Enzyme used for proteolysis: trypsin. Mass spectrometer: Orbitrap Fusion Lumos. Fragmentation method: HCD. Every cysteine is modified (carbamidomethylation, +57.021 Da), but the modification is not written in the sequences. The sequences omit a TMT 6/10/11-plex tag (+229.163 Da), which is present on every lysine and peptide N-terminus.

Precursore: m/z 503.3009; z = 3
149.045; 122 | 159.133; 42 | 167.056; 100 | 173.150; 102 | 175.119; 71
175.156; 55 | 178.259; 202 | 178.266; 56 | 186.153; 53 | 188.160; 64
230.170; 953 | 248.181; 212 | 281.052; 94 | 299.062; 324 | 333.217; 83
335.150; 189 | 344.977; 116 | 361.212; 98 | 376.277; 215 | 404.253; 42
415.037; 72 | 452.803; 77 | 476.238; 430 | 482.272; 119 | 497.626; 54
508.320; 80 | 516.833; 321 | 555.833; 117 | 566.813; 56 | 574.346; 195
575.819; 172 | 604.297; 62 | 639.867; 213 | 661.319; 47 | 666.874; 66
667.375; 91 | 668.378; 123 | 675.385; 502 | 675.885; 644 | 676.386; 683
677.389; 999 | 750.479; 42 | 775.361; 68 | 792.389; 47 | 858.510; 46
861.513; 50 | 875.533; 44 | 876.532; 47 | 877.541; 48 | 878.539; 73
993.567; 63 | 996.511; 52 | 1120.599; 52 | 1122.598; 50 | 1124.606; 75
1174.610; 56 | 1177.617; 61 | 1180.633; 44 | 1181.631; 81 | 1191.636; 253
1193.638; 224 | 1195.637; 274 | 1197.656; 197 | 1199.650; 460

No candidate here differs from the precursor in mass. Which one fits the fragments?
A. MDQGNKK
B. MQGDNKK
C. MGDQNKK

Option A. Ion matches (b and y): 10 for A, 6 for B and 6 for C.

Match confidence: 99%
Ion assignments: 376.28 y1 +K; 452.80 y4^2 +GNK; 516.83 y5^2 +Q; 574.35 y6^2 +D; 361.21 b1 +M; 476.24 b2 +D; 604.30 b3 +Q; 661.32 b4 +G; 775.36 b5 +N; 566.81 b6^2 +K; 508.32 y5-NH3^2; 333.22 a1; 497.63 precursor-NH3^3; 230.17 tag ion